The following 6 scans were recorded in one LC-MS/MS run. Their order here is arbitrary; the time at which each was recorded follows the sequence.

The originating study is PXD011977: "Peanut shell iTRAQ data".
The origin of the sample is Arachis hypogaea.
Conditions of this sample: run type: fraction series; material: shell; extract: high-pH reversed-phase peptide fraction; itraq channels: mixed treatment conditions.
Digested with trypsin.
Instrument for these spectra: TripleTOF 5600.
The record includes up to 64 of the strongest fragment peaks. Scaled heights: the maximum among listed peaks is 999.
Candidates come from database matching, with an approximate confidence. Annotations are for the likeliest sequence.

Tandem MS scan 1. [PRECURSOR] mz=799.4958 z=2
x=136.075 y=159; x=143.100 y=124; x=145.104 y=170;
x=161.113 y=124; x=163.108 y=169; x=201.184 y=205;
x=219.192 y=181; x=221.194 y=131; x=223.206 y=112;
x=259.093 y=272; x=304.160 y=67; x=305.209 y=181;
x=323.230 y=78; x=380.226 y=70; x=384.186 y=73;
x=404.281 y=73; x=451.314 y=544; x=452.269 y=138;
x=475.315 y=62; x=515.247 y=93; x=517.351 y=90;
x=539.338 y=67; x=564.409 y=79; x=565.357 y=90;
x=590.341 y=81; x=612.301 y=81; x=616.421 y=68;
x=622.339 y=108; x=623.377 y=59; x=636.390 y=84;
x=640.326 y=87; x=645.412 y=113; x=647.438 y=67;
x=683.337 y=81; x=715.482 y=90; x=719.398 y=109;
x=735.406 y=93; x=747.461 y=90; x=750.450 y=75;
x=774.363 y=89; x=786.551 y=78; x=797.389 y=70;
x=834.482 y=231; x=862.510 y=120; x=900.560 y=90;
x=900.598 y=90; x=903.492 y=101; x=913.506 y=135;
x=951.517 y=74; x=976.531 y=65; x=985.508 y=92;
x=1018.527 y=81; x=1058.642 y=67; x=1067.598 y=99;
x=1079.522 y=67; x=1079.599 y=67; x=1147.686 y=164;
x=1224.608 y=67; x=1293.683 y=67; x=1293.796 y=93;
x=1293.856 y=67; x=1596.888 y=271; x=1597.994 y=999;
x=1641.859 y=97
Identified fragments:
y(1) 451.314
y(2) 564.409
b(3) 622.339
b(4) 735.406
b(5) 834.482
b(8) 1147.686
b(6)-H2O 903.492
prec 1597.994
whole tag 305.209
Top candidate: (itraq8)-SETLVSLLK(itraq8) - near certain
RT: 35.1 min

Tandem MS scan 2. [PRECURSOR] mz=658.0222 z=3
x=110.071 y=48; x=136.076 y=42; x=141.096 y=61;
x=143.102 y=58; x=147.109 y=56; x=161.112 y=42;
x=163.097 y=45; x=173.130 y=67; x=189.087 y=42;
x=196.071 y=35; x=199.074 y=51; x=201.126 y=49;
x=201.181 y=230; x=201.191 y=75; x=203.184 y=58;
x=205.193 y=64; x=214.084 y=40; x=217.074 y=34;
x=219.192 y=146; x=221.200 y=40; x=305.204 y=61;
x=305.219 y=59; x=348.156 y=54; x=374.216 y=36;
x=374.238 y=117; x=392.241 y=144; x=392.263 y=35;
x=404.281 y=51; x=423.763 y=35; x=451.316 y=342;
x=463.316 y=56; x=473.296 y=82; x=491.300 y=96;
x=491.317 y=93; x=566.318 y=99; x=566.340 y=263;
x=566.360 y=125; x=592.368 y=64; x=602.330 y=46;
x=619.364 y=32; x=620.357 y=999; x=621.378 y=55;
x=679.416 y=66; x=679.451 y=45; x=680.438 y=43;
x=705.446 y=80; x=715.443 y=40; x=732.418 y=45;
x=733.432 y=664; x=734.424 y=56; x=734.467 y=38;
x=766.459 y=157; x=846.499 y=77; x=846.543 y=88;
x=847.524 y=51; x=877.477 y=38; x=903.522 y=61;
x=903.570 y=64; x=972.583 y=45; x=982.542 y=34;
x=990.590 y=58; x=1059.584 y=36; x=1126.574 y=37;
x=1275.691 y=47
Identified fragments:
y(1) 451.316
y(2) 566.340
y(3) 679.416
y(4) 766.459
y(6) 982.542
y(8) 1126.574
b(1) 392.241
b(2) 491.317
b(3) 620.357
b(4) 733.432
b(6) 903.522
b(7) 990.590
y(5)-H2O 877.477
b(2)-H2O 473.296
b(3)-H2O 602.330
b(7)-H2O 972.583
b(8)-H2O 1059.584
b(10)-H2O 1275.691
a(2) 463.316
a(3) 592.368
a(4) 705.446
Top candidate: (itraq8)-SVELIGSSESIDK(itraq8) - near certain
RT: 20.7 min

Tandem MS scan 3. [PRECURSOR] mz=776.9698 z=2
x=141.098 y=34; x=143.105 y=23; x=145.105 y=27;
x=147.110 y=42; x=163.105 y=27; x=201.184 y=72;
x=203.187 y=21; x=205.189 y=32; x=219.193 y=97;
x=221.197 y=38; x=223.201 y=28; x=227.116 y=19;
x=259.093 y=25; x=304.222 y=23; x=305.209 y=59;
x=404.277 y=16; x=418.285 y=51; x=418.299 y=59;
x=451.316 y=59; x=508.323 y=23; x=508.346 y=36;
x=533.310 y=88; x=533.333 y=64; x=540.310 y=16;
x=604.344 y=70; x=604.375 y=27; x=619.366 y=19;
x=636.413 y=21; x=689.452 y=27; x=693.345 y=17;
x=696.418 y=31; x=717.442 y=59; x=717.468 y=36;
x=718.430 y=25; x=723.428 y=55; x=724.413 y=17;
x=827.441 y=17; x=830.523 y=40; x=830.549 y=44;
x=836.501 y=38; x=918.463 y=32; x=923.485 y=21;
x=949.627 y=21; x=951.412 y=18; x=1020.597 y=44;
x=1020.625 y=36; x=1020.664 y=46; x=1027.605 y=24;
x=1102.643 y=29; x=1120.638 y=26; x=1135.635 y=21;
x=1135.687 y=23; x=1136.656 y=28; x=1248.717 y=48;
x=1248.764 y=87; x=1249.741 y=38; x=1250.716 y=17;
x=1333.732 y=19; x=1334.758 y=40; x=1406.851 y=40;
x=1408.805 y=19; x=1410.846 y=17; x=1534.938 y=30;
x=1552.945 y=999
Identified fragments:
y(1) 451.316
y(2) 508.346
y(4) 723.428
y(5) 836.501
y(7) 1020.625
b(1) 418.299
b(2) 533.333
b(4) 717.442
b(5) 830.523
b(8) 1102.643
y(3)-NH3 619.366
b(7)-H2O 1027.605
a(4) 689.452
prec 1552.945
whole tag 305.209
Top candidate: (itraq8)-LDALLSQGK(itraq8) - near certain
RT: 32.3 min

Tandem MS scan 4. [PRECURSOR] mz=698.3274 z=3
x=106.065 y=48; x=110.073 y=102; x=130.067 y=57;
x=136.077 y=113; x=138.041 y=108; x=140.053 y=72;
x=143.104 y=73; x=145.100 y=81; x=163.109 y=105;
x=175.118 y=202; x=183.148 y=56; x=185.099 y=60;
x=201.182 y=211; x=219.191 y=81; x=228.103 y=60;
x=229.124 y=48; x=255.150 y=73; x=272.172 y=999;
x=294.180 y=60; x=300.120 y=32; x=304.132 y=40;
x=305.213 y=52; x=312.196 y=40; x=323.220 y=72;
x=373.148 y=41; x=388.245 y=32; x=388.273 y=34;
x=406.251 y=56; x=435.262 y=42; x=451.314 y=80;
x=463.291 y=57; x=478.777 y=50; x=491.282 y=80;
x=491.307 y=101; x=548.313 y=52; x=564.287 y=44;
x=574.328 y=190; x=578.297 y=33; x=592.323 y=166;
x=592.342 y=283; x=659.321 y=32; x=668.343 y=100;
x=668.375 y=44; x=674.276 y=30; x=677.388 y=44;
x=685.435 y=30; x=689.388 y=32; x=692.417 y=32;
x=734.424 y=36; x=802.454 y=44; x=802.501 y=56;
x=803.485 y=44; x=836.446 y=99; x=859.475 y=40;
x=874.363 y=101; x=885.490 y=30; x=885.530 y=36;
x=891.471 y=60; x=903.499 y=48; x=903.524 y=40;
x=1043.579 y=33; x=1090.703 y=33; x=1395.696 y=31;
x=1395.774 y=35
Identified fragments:
y(1) 175.118
y(2) 272.172
y(6) 674.276
y(8) 874.363
b(1) 491.282
b(2) 592.342
b(3) 689.388
b(5) 903.524
y(3)-H2O++ 185.099
b(2)-H2O 574.328
b(5)-H2O 885.530
b(7)-H2O 1043.579
a(1) 463.291
whole tag 305.213
Top candidate: (itraq8)-WTPITASSAAEDDGDPR - near certain
RT: 20.7 min

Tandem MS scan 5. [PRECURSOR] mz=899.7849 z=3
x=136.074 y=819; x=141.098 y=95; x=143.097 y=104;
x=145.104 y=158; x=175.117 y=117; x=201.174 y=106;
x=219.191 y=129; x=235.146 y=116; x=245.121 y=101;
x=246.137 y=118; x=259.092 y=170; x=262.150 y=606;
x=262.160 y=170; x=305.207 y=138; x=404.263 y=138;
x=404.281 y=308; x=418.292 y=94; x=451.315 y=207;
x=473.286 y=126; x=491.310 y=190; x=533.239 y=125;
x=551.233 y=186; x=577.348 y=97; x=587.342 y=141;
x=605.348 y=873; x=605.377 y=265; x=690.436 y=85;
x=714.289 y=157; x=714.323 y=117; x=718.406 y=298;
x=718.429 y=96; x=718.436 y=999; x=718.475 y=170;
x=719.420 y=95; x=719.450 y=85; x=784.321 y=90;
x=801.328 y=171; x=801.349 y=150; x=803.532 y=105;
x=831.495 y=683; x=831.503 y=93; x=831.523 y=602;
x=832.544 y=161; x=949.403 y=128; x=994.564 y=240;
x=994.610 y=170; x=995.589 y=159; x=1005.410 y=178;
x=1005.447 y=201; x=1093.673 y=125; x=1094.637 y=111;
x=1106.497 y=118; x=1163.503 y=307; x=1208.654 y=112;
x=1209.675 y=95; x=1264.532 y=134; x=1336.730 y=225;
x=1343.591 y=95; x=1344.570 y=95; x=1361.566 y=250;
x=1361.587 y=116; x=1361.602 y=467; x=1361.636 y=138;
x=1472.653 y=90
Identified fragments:
y(1) 175.117
y(2) 262.150
y(5) 551.233
y(6) 714.289
y(7) 801.328
y(9) 1005.410
y(10) 1106.497
y(11) 1163.503
y(12) 1264.532
y(13) 1361.602
b(1) 404.281
b(2) 491.310
b(3) 605.348
b(4) 718.436
b(5) 831.523
b(6) 994.564
b(7) 1093.673
b(8) 1208.654
b(9) 1336.730
y(2)-NH3 245.121
y(5)-H2O 533.239
y(7)-NH3 784.321
y(13)-H2O 1343.591
y(13)-NH3 1344.570
y(14)-NH3 1472.653
b(3)-H2O 587.342
a(3) 577.348
a(4) 690.436
Imm-Y 136.074
Top candidate: (itraq8)-VSNLLYVDQPTGTGFSYSSDSR - near certain
RT: 37.3 min

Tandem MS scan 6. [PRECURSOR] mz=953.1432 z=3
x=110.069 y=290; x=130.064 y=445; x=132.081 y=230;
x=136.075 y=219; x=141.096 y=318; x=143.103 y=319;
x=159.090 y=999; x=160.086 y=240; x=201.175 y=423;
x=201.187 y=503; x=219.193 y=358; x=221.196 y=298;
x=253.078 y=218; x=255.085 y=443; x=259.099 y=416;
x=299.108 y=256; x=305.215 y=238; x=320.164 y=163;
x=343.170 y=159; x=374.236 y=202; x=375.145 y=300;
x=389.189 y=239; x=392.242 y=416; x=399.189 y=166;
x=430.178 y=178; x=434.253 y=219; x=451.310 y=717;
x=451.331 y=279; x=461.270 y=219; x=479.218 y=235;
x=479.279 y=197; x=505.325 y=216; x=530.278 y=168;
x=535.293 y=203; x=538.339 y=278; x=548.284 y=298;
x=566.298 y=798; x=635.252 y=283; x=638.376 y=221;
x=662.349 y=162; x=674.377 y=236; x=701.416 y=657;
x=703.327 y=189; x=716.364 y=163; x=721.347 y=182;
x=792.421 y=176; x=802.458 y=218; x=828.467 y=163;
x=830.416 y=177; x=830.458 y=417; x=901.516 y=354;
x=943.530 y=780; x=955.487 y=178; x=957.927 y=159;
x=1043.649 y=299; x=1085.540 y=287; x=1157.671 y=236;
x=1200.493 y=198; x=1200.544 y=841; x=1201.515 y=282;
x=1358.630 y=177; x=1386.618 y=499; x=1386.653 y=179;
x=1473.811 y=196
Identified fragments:
y(1) 451.310
y(2) 538.339
y(3) 701.416
y(4) 830.458
y(5) 943.530
b(1) 392.242
b(2) 479.279
b(3) 566.298
b(7) 1085.540
b(8) 1200.544
b(9) 1386.618
b(2)-H2O 461.270
b(3)-H2O 548.284
a(9) 1358.630
Imm-Y 136.075
Imm-W 159.090
Top candidate: (itraq8)-SSSPYQMDWWENVLEYSK(itraq8) - near certain
RT: 54.0 min